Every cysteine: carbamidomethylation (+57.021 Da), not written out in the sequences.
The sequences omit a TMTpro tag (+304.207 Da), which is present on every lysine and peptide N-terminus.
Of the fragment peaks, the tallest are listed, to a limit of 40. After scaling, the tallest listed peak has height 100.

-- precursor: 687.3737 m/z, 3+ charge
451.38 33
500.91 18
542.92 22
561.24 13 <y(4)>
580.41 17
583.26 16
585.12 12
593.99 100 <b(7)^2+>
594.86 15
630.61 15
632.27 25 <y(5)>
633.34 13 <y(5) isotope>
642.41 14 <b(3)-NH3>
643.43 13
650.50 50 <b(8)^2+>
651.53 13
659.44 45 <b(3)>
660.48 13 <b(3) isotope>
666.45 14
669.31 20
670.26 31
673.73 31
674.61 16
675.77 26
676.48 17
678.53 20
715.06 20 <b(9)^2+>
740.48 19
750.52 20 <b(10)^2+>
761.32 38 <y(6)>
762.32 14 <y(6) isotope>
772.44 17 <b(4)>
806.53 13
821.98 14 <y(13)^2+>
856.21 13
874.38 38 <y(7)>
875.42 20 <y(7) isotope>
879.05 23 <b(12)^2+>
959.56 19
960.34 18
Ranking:
- IQILNNWLEAQEER - 0.99
Modifications: only the fixed ones
Precursor mass error: -1.5 ppm
Share of listed intensity explained: 52%
Cleavages seen: 8 of 13
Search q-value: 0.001
From protein: Nesprin-2 (SYNE2, Q8WXH0)
Species: Homo sapiens
Neutral mass: 2059.099 Da

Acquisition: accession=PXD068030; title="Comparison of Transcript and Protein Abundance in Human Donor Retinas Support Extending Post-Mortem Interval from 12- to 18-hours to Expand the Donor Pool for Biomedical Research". Origin (species): Homo sapiens. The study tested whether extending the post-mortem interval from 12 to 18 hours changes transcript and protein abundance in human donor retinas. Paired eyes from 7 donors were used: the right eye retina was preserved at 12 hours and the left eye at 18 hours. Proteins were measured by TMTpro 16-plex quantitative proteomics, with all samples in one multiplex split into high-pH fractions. Sample conditions: material: retina (macular punch inferior to fovea); mixed in multiplex: post-mortem interval 12 h and 18 h, 7 donors; fraction: high pH fraction 31% acetonitrile. Digest: trypsin. Instrument: Orbitrap Eclipse (fragmentation by CID). Low-resolution MS/MS; allow 0.5 m/z on fragment masses.